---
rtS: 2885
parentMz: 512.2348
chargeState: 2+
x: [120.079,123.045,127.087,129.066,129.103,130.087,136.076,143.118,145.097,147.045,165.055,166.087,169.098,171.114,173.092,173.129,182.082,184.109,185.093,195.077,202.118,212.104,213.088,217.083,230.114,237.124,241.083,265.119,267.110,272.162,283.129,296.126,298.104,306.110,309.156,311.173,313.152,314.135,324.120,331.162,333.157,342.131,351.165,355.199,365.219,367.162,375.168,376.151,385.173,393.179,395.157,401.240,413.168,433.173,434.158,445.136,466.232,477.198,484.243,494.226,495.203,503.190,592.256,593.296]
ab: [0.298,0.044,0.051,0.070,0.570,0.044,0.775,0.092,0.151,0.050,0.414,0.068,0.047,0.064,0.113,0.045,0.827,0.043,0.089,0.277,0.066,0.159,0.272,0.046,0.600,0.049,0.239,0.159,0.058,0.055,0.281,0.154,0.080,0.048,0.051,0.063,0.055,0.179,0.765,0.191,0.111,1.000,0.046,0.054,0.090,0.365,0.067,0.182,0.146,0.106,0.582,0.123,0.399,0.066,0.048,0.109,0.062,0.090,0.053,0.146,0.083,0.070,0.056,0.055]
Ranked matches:
  [Gln->pyro-Glu]-QETAVTQTY: 99%
Modifications: cyclisation to pyroglutamate on the N-terminus
Chemical formula: C44H66N10O18
Calculated monoisotopic mass: 1022.4557 Da
Error: -0.6 ppm
Share of listed intensity explained: 63%
Bond coverage: 5 of 8
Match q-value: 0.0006
Neutral mass: 1022.455 Da
Residues whose order the peaks leave open: Q1-E2, V5-Q7
Interpreted peaks:
136.076,Imm-Y
143.118,AV-CO internal
145.097,TA-CO internal
171.114,AV internal
173.092,TA internal
182.082,y_1
202.118,TQ-CO internal
212.104,TQ-H2O internal
213.088,a_2
230.114,TQ internal
241.083,b_2
265.119,y_2-H2O
272.162,TAV internal
283.129,y_2
313.152,TQT-H2O internal
314.135,a_3
324.120,b_3-H2O
331.162,TQT internal
342.131,b_3
385.173,a_4
393.179,y_3-H2O
395.157,b_4-H2O
413.168,b_4
494.226,b_5-H2O
593.296,y_5-H2O

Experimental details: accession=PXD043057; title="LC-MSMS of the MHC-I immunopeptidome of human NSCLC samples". Organism(s): Homo sapiens. Recorded for this sample: material: lung tumor tissue; clinical group: non-small cell lung carcinoma; extract: MHC class I immunoprecipitation (W6/32), eluted peptides. Protease treatment was omitted before the peptides were measured. What were the spectra measured on? orbitrap.